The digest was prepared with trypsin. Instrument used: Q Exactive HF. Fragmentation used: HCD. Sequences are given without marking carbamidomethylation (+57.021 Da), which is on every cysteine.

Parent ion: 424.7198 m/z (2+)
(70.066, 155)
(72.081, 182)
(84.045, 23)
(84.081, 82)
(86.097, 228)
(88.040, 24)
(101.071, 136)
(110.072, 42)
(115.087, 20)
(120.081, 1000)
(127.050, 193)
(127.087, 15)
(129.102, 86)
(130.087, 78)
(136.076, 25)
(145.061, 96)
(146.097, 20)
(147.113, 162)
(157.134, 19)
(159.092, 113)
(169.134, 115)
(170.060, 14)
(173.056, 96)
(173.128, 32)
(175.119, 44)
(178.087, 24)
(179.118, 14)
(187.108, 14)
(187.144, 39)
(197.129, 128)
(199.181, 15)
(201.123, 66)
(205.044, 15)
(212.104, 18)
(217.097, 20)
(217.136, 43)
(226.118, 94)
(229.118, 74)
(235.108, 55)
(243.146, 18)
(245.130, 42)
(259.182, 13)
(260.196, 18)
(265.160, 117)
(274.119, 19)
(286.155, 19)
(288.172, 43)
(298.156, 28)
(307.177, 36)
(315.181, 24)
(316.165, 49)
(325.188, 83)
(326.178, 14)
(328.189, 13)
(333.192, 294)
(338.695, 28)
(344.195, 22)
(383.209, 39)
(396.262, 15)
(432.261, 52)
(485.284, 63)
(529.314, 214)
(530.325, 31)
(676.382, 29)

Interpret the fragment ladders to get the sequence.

The precursor is at m/z 424.7198, its charge is 2+, and its neutral mass is 847.425 Da.

In the y series, reading runs from the C-terminus and begins at water plus a proton (19.018):
y1 147.113: +128.095 = K
y2 333.192: +186.079 = W
y3 432.261: +99.069 = V
y4 529.314: +97.053 = P
y5 676.382: +147.068 = F
Step from the final y ion to the whole peptide (MH+): 172.05 = a gap (could be D + G, in either order)

Sequence with mass gaps: (172.05 Da)FPVWK.

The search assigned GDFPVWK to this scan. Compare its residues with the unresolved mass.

- GD: calculated 172.048, observed 172.05
Calculated mass 847.423 Da; observed 847.425 Da.

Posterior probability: 0.98
Marked peaks: 147.113 [y1] | 333.192 [y2] | 432.261 [y3] | 529.314 [y4] | 265.160 [y4++] | 676.382 [y5] | 338.695 [y5++] | 173.056 [b2] | 129.102 [y1-H2O] | 130.087 [y1-NH3] | 315.181 [y2-H2O] | 316.165 [y2-NH3] | 145.061 [a2] | 169.134 [internal PV-CO] | 197.129 [internal PV] | 217.136 [internal FP-CO] | 245.130 [internal FP] | 286.155 [internal VW] | 344.195 [internal FPV] | 383.209 [internal PVW] | 70.066 [immonium P] | 72.081 [immonium V] | 84.081 [immonium K-NH3] | 88.040 [immonium D] | 120.081 [immonium F] | 159.092 [immonium W]